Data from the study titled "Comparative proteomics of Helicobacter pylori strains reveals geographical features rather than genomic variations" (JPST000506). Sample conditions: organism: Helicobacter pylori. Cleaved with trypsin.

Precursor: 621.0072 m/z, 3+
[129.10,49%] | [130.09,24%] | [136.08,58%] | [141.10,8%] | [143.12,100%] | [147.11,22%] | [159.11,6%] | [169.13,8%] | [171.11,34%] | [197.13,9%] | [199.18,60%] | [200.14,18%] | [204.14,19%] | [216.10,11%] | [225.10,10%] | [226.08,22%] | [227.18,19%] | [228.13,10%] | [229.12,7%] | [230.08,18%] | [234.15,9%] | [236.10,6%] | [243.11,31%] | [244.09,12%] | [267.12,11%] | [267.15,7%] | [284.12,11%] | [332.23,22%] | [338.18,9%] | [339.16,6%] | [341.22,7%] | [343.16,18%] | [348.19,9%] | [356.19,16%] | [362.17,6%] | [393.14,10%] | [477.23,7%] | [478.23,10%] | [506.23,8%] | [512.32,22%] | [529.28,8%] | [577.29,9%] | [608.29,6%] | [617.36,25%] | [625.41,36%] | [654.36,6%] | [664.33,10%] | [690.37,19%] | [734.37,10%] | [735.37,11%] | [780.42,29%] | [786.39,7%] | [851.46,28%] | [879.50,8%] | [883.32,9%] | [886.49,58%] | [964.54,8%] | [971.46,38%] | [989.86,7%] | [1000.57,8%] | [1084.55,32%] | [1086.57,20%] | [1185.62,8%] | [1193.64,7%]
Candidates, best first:
#1 IINEPTSAALAYGLDK[Carbamidomethyl]K, probability 0.75
Assignments: 199.18: a2, 136.08: immonium Y, 129.10: y1-H2O, 780.42: y6, 851.46: y7, 617.36: y5, 130.09: y1-NH3, 332.23: y2, 147.11: y1, 227.18: b2, 964.54: y8, 341.22: b3